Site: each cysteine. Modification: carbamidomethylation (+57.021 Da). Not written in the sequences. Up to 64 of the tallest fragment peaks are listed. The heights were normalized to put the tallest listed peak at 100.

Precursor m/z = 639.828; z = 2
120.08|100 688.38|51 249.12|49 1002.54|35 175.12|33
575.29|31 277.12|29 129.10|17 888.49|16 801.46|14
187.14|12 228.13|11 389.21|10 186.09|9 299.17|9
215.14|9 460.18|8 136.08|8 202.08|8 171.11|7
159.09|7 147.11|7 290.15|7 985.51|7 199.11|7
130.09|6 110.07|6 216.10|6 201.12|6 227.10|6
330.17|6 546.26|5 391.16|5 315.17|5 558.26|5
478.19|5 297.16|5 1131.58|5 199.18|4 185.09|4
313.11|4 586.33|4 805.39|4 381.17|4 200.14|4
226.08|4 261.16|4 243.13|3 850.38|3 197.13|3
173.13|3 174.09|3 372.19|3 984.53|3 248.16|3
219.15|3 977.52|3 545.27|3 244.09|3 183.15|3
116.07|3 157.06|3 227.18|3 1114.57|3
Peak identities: immonium F = 120.08, immonium W = 159.09, internal-SI-CO = 173.13, internal-NS-CO = 174.09, y1 = 175.12, internal-II-CO = 199.18, internal-SI = 201.12, internal-NS = 202.08, internal-EN-CO = 216.10, internal-EN-H2O = 226.08, internal-II = 227.18, internal-EN = 244.09, a2 = 249.12, b2 = 277.12, y2 = 290.15, internal-NSI-H2O = 297.16, internal-NSI = 315.17, y3-NH3 = 372.19, y3 = 389.21, b3 = 391.16, b4-H2O = 460.18, b4 = 478.19, y4-NH3 = 558.26, y4 = 575.29, y5 = 688.38, y6 = 801.46, y7 = 888.49, y8-H2O = 984.53, y8-NH3 = 985.51, y8 = 1002.54, y9 = 1131.58
Proposed peptide: FENSIIWVDR
Confidence in the match: 99%
Next best: none
Mods: none
Formula: C59H87N15O17
From protein: Low-density lipoprotein receptor-related protein 2 (LRP2, P98164)
Species: Homo sapiens
Measured neutral mass: 1277.641 Da
Residues the ladder does not order: none

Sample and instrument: The origin of the sample is Homo sapiens. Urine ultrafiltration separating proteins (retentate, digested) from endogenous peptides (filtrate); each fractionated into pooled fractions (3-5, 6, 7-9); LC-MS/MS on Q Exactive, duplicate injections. Recorded for this sample: material: urine; clinical group: healthy; extract: protein fraction (ultrafiltration retentate, digested); fraction: fraction 3-5; method: LC-MS/MS, Q Exactive. Ion dissociation was performed by HCD.